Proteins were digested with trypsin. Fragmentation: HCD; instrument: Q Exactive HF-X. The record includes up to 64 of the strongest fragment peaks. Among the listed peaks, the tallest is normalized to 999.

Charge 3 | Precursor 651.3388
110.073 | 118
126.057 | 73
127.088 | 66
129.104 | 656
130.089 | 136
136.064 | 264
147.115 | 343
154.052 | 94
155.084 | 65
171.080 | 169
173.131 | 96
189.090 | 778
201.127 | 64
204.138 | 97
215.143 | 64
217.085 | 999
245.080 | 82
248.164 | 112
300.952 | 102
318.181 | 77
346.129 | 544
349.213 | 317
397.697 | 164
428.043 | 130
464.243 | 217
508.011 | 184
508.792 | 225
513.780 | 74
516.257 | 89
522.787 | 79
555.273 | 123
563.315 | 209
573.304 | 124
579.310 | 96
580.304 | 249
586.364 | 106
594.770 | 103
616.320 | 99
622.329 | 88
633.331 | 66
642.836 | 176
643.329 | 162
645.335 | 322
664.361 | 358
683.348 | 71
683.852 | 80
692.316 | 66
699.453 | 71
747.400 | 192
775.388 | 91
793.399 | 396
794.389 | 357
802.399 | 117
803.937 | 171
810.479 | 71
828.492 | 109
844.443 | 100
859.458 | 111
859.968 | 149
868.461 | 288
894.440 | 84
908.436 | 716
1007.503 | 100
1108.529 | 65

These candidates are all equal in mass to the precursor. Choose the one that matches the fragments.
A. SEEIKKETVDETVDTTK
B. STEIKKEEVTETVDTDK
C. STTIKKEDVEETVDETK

A (SEEIKKETVDETVDTTK).

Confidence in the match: near certain, 99%
Annotation:
- y1-H2O, 129.104
- y1-NH3, 130.089
- y1, 147.115
- TV-CO internal, 173.131
- a2, 189.090
- TV internal, 201.127
- b2, 217.085
- DE internal, 245.080
- y2, 248.164
- b3, 346.129
- y3, 349.213
- y4, 464.243
- b9-H2O++, 513.780
- b9++, 522.787
- y5, 563.315
- y15+++, 579.310
- b10++, 580.304
- y16+++, 622.329
- p-H2O+++, 645.335
- y6, 664.361
- y12++, 683.348
- y12++ isotope, 683.852
- y13++, 747.400
- y7-H2O, 775.388
- y7, 793.399
- b14++, 802.399
- y14++, 803.937
- y15-H2O++, 859.458
- y15++, 868.461
- b16-H2O++, 894.440
- y8, 908.436
- y9, 1007.503